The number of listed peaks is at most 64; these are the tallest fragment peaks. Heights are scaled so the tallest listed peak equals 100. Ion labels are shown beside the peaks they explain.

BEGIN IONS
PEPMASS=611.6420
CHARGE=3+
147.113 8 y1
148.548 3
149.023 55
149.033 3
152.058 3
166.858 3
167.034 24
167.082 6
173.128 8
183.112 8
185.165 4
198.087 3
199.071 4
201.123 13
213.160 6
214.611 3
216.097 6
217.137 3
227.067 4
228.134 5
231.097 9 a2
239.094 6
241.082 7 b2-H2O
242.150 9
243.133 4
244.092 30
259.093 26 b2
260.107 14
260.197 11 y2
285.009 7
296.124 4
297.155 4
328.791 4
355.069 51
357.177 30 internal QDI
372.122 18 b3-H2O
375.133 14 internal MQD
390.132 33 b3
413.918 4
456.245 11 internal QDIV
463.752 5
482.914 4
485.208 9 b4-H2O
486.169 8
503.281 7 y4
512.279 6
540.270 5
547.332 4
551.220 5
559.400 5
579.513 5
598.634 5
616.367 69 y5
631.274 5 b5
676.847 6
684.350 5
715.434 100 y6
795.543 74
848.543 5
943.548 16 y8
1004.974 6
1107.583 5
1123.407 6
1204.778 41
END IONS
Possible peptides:
#1 EEMLQMQDIVLNEIK | 99%
Elemental formula: C78H133N19O27S2
Theoretical neutral mass: 1831.9060 Da
Precursor error: -1.0 ppm
Cleavages seen: 9 of 14
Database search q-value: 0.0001
Source protein: DNA polymerase beta (Polb, Q8K409)
Location: 153-167
Order not fixed by the main ion series: L4-Q5, M6-Q7, D8-I9, N12-E13

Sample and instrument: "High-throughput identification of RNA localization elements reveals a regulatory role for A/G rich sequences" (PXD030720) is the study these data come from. Source organism: Mus musculus. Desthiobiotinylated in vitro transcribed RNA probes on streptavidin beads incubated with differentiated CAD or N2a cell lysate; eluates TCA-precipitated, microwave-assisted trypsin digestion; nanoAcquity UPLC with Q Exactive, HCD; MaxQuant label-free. Recorded for this sample: material: RNA pull-down eluate from differentiated neuronal cell lysate; extract: desthiobiotinylated RNA affinity purification. Proteins were digested with trypsin. Measurements were performed with Q Exactive HF as the instrument. Fragment peaks have been charge-reduced to 1+ wherever their charge could be determined.